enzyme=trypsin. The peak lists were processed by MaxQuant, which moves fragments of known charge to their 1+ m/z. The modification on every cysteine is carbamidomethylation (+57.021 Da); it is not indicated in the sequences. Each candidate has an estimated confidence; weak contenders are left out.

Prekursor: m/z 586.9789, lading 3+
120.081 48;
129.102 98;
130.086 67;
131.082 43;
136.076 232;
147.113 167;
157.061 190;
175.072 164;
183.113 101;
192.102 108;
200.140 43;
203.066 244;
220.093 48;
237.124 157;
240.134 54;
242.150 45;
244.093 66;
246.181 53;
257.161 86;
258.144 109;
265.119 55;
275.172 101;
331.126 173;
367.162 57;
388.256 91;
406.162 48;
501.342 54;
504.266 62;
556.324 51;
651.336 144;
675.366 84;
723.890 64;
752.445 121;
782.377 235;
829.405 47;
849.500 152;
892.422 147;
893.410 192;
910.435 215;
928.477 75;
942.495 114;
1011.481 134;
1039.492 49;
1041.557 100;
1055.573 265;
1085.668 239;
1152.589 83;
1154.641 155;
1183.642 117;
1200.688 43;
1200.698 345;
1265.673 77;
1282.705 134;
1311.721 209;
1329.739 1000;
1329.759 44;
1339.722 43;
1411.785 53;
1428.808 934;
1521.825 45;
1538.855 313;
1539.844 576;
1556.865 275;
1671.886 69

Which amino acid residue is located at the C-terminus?
Lysine, K.

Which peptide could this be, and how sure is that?
  SDQVEDSIRVEILQK	confident, 99%

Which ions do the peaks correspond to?
| m/z | ion |
|---|---|
| 147.113 | y1 +K |
| 275.172 | y2 +Q |
| 388.256 | y3 +L |
| 501.342 | y4 +I |
| 1085.668 | y9 |
| 1200.698 | y10 +D |
| 1329.739 | y11 +E |
| 1428.808 | y12 +V |
| 1556.865 | y13 +Q |
| 1671.886 | y14 +D |
| 203.066 | b2 +SD |
| 331.126 | b3 +Q |
| 129.102 | y1-H2O |
| 130.086 | y1-NH3 |
| 257.161 | y2-H2O |
| 258.144 | y2-NH3 |
| 1311.721 | y11-H2O |
| 1411.785 | y12-NH3 |
| 1538.855 | y13-H2O |
| 1539.844 | y13-NH3 |
| 175.072 | a2 |
| 242.150 | int. LQ |
| 244.093 | int. DQ |

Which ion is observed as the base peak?
For m/z 1329.739, the assignment is y11: the last 11 residues (EDSIRVEILQK), charge 1+.